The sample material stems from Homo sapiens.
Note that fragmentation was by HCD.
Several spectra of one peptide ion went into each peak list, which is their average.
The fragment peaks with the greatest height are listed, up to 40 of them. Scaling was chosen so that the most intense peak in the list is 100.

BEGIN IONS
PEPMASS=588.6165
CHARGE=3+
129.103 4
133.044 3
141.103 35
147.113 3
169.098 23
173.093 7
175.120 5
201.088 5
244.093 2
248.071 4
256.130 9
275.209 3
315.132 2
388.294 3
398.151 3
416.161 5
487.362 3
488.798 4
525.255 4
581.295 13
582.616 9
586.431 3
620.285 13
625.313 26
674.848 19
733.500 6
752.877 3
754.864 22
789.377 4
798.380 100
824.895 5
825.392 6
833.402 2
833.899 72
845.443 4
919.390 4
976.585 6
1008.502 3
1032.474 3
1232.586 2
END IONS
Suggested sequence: PASC[Carbamidomethyl]VSLLC[Carbamidomethyl]RPTC[Carbamidomethyl]SR (99%)
Mods: carbamidomethylation on C4, carbamidomethylation on C9 and carbamidomethylation on C13; Theoretical neutral mass: 1762.8277 Da; Matched intensity: 83%; Protein match: Keratin-associated protein 10-3 (KRTAP10-3, P60369); Position in protein: 191-205; Residues the ladder does not order: S6-L7, L8-R10, P11-S14
Annotated peaks:
175.120	y1
620.285	y5
525.255	y8(2+)
625.313	y10(2+)
674.848	y11(2+)
754.864	y12(2+)
798.380	y13(2+)
833.899	y14(2+)
169.098	b2
256.130	b3
416.161	b4
919.390	y7-NH3
1032.474	y8-NH3
1232.586	y10-NH3
789.377	y13-H2O(2+)
824.895	y14-H2O(2+)
825.392	y14-NH3(2+)
398.151	b4-H2O
141.103	a2
582.616	parent-H2O(3+)
248.071	int. SC[Carbamidomethyl]
133.044	imm C(cam)